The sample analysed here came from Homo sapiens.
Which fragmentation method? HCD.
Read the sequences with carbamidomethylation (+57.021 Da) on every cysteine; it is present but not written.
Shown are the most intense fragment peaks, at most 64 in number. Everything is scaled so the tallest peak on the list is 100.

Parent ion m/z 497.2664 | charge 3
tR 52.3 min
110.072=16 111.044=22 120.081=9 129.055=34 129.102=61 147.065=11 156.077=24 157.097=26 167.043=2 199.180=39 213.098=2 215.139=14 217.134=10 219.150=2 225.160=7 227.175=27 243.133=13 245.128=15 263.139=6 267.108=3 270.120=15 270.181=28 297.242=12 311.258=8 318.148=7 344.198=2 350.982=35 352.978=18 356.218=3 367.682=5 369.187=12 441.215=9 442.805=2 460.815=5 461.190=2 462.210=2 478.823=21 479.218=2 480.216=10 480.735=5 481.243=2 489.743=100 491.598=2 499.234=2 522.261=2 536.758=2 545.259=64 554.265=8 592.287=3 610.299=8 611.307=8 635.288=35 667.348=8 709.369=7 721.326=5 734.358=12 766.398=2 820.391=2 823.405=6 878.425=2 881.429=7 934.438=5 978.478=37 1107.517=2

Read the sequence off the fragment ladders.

A neutral mass of 1488.777 Da follows from the precursor at m/z 497.2664 with charge 3+.

Beginning at water plus a proton (19.018), read the y ions from the C-terminus:
y1 156.077: +137.059 = H
y2 213.098: +57.021 = G
y3 270.120: +57.022 = G
y4 369.187: +99.067 = V
y6 635.288: +266.101 = a gap, perhaps E + H
y7 734.358: +99.070 = V
y8 881.429: +147.071 = F
y9 978.478: +97.049 = P
y10 1107.517: +129.039 = E
Interval from the last y ion to the full peptide (MH+): 382.27 = residues not identified by this step

Here is the b series, read from the N-terminus and starting from a proton (1.007):
b(n) 157.097: +156.090 = a gap, perhaps R, or G + V
b(n) 270.181: +113.084 = L/I

Joining the ladders at b 270.181 and y 1107.517: 113.09 = L/I

These steps get as far as [156.090]LLEPFV[266.101]VGGH, leaving the gaps open. L = Leu or Ile.

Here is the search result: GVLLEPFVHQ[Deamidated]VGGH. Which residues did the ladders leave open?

GV accounts for the 156.090 gap (calc. 156.090).
HQ[Deamidated] accounts for the 266.101 gap (calc. 266.102).
Whole peptide: calculated 1488.773 Da, measured 1488.777.

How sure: 99%
Fragment annotation: 110.072 -> immonium H; 120.081 -> immonium F; 129.102 -> a_2; 156.077 -> y_1; 157.097 -> b_2; 199.180 -> LL-CO internal; 213.098 -> y_2; 215.139 -> LE-CO internal; 217.134 -> PF-CO internal; 227.175 -> LL internal; 243.133 -> LE internal; 245.128 -> PF internal; 267.108 -> HQ[Deamidated] internal; 270.120 -> y_3; 270.181 -> b_3; 318.148 -> y_6^2; 344.198 -> PFV internal; 356.218 -> LLE internal; 367.682 -> y_7^2; 369.187 -> y_4; 441.215 -> y_8^2; 489.743 -> y_9^2; 545.259 -> y_10-H2O^2; 554.265 -> y_10^2; 610.299 -> PFVHQ[Deamidated] internal; 635.288 -> y_6; 667.348 -> y_12^2; 709.369 -> PFVHQ[Deamidated]V internal; 734.358 -> y_7; 881.429 -> y_8; 978.478 -> y_9; 1107.517 -> y_10